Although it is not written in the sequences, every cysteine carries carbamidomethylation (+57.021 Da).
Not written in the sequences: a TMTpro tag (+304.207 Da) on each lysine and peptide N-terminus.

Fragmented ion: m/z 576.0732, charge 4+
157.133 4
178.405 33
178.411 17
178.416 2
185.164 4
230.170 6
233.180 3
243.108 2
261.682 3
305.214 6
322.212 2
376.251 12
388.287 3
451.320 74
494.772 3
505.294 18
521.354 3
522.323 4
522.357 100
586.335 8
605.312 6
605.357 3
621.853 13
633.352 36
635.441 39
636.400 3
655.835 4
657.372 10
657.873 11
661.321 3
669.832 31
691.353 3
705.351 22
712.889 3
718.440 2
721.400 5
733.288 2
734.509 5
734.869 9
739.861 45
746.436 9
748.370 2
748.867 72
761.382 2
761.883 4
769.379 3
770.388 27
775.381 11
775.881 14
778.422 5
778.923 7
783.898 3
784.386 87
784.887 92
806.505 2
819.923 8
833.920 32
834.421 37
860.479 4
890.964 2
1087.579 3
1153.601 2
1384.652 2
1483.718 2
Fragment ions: 261.682 -> y2++ | 305.214 -> intact tag | 376.251 -> b1+ | 451.320 -> y1+ | 505.294 -> b2+ | 522.357 -> y2+ | 586.335 -> y9++ | 605.357 -> a3+ | 621.853 -> y10++ | 633.352 -> b3+ | 635.441 -> y3+ | 657.372 -> y11++ | 657.873 -> y11++ isotope | 712.889 -> y12-NH3++ | 718.440 -> a4+ | 721.400 -> y12++ | 734.509 -> y4+ | 746.436 -> b4+ | 778.422 -> y13++ | 778.923 -> y13++ isotope | 860.479 -> b5+
Shortlist:
#1 AEQINQAAGEASAVLAK and a sodium ion in place of a proton (+21.982 Da), position not fixed by the fragments (90%)
Neutral mass: 2300.264 Da

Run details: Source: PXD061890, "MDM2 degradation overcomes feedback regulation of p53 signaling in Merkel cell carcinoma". Source organism: Homo sapiens. The peptides result from digestion with trypsin. Instrument: Orbitrap Fusion Lumos (fragmentation by HCD).